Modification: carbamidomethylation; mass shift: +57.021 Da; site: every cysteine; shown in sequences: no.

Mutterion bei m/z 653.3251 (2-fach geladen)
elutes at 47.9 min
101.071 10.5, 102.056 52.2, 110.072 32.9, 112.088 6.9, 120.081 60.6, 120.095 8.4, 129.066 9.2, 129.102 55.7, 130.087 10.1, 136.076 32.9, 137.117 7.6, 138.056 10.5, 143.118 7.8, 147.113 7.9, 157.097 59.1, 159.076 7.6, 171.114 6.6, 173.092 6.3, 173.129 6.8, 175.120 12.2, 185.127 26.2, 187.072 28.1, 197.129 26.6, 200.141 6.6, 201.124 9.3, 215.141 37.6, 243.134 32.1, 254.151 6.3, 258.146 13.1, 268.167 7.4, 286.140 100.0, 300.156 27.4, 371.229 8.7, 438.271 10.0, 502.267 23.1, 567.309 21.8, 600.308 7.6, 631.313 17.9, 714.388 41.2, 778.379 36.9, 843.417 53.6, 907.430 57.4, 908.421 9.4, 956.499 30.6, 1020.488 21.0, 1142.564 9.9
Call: VGEIEFEGLM(+15.99)R(+10.01), probability 99%
Modifications: oxidation on M10 and a heavy SILAC label on R11 | Monoisotopic mass: 1304.6310 Da | Precursor error: +3.6 ppm | Protein: Gamma-adducin (ADD3, Q9UEY8) | Protein positions: 366-376
Identified fragments: {"102.056": "immonium E", "120.081": "immonium F", "129.102": "a2", "143.118": "internal GL-CO", "157.097": "b2", "159.076": "internal GE-CO", "171.114": "internal GL", "185.127": "y1", "187.072": "internal GE", "215.141": "internal EI-CO", "243.134": "internal EI", "258.146": "a3", "286.140": "b3", "300.156": "internal GEI", "438.271": "y4-CH4SO", "502.267": "y4", "567.309": "y5-CH4SO", "631.313": "y5", "778.379": "y6", "907.430": "y7", "1142.564": "y10-CH4SO"}

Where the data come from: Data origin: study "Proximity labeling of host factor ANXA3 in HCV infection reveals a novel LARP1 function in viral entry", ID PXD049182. Experimental condition: organism: Homo sapiens; hepatitis C virus; strain: Huh7.5; material: cell lysate streptavidin pull-down; extract: biotinylated proteins, streptavidin enrichment, in-gel trypsin digest. Digestion enzyme: trypsin. Mass spectrometer Q Exactive, fragmentation HCD.